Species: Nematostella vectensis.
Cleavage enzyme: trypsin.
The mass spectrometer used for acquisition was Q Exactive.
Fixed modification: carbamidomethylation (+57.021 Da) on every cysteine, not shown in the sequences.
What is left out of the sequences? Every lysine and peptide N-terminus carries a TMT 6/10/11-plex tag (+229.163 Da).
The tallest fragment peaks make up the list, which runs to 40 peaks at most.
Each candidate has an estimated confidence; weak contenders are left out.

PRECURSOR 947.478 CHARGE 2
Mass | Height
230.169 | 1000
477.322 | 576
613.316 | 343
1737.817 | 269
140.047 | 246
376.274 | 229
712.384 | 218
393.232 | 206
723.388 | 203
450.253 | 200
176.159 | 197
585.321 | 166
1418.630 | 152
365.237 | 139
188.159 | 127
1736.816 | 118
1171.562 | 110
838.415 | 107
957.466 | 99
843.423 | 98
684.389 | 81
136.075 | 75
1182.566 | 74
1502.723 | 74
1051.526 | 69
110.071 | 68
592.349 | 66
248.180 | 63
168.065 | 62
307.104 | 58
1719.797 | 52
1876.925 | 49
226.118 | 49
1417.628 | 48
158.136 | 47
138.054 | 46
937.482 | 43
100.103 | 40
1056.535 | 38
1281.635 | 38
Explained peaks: y1 = 376.27; y2 = 477.32; y3 = 592.35; y4 = 723.39; y5 = 838.42; y6 = 937.48; y7 = 1051.53; y8 = 1182.57; y9 = 1281.64; b1 = 393.23; b2 = 450.25; b3 = 613.32; b4 = 712.38; b5 = 843.42; b6 = 957.47; b7 = 1056.54; b8 = 1171.56; b10 = 1417.63; a1 = 365.24; a3 = 585.32; a4 = 684.39; imm(Y) = 136.08; intact tag = 230.17
Best match: YGYVMNVDMDTK (confidence 99%)
Calculated monoisotopic mass: 1892.9418 Da
Explained intensity: 71%
Protein match: Copper transport protein (NEMVEDRAFT_v1g172865, A7SPJ3)
Protein positions: 82-93
Protein's organism: Nematostella vectensis
Precursor neutral mass: 1892.941 Da